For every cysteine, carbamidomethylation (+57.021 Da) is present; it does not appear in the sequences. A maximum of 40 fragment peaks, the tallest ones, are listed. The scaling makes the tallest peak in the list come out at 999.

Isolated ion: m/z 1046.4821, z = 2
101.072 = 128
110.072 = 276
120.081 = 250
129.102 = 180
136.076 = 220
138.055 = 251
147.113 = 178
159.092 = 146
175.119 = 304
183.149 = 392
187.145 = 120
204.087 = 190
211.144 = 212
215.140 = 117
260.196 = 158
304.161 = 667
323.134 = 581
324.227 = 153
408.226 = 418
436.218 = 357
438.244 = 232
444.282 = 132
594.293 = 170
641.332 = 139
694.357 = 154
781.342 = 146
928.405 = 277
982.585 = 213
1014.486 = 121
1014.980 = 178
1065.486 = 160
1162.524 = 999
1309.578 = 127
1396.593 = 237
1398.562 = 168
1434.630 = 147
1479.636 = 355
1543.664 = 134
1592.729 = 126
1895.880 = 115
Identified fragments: 175.12 (y1); 304.16 (y2); 781.34 (y6); 928.41 (y7); 1065.49 (y8); 1162.52 (y9); 1309.58 (y10); 1543.66 (y12); 323.13 (b4); 436.22 (b5); 408.23 (a5); 1014.49 (p-CH4SO++); 183.15 (PI-CO internal); 211.14 (PI internal); 324.23 (PII internal); 101.07 (immonium Q); 110.07 (immonium H); 120.08 (immonium F); 136.08 (immonium Y); 1014.98 (p-CH4SO++ 13C)
Possible identities:
1. N[-17.0265]GAPIIM[+15.9949]SFPHFYQADER [leaning, 70%]

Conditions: The sample was prepared from Homo sapiens. The protease used was trypsin. Which instrument and fragmentation? Q Exactive Plus and HCD.